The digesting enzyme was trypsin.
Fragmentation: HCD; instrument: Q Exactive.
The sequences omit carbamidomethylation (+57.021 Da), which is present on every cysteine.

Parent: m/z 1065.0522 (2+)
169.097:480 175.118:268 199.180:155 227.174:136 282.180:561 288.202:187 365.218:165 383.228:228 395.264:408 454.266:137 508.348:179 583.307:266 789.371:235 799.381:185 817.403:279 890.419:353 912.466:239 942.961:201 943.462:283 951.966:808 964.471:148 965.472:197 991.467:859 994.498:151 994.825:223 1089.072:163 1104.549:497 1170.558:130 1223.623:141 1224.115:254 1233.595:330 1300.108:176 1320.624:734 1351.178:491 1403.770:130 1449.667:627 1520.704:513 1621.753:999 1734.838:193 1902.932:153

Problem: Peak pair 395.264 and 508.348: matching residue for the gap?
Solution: Here the gap is 113.084, a match for leucine or isoleucine (L/I) with its residue mass of 113.084.

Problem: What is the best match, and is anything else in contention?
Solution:
1) LLPAITAESEITTNEEEIR [99%]

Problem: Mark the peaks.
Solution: y14 1621.753, y8 991.467, y17²⁺ 951.966, y11 1320.624, y12 1449.667, LPA internal 282.180, y13 1520.704, y9 1104.549, PA internal 169.097, b4 395.264, y7 890.419, y10 1233.595, y17-H2O²⁺ iso1 943.462, y1 175.118, PAITAE internal 583.307, y6 789.371, PAIT internal 383.228, y17-H2O²⁺ 942.961, y15 1734.838, y2 288.202, b5 508.348, a2 199.180, y17 1902.932, PAITA internal 454.266, b2 227.174

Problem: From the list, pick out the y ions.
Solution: y1, y2, y6, y7, y8, y9, y10, y11, y12, y13, y14, y15 and y17.

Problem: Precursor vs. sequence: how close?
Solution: With a calculated m/z of 1065.0522, the error comes to 0.0 ppm.

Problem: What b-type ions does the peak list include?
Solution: b2, b4 and b5.